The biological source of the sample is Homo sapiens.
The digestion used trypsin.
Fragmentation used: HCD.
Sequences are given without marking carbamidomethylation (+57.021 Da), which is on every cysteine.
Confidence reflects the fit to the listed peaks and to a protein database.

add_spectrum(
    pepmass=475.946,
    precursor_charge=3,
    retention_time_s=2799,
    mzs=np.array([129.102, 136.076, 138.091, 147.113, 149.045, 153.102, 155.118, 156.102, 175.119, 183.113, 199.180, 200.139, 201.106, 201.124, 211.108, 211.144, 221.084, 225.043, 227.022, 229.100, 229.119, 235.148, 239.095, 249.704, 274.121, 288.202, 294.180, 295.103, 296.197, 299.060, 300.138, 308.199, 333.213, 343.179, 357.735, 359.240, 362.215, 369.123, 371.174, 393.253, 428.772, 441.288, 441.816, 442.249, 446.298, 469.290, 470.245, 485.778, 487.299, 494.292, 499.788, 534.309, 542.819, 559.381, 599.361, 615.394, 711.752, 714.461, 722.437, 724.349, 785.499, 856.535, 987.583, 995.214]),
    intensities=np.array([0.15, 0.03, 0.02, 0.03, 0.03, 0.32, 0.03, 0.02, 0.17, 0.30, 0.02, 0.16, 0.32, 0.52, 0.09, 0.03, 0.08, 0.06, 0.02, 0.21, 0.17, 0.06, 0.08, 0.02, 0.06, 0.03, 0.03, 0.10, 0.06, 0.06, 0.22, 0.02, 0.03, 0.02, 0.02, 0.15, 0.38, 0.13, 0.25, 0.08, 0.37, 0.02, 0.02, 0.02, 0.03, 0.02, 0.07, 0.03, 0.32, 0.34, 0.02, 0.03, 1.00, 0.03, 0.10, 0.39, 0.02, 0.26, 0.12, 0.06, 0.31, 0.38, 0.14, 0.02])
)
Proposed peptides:
  EVIPMAAVKQALR (prob. 99%)
Elemental formula: C63H112N18O17S
Theoretical neutral mass: 1424.8174 Da
Backbone bonds with an ion: 11 of 12
Protein match: Bcl-2-like protein 1 (BCL2L1, Q07817)
Residues: 79-91
Order not fixed by the main ion series: E1-V2
Peaks accounted for: 175.119 y1, 288.202 y2, 359.240 y3, 487.299 y4, 615.394 y5, 308.199 y5++, 714.461 y6, 357.735 y6++, 785.499 y7, 393.253 y7++, 856.535 y8, 428.772 y8++, 987.583 y9, 494.292 y9++, 542.819 y10++, 362.215 y10+++, 599.361 y11++, 229.119 b2, 469.290 y4-H2O, 485.778 y9-NH3++, 211.108 b2-H2O, 201.124 a2, 201.106 int(PM-CO), 211.144 int(IP), 229.100 int(PM), 274.121 int(MAA), 300.138 int(PMA), 371.174 int(PMAA), 470.245 int(PMAAV)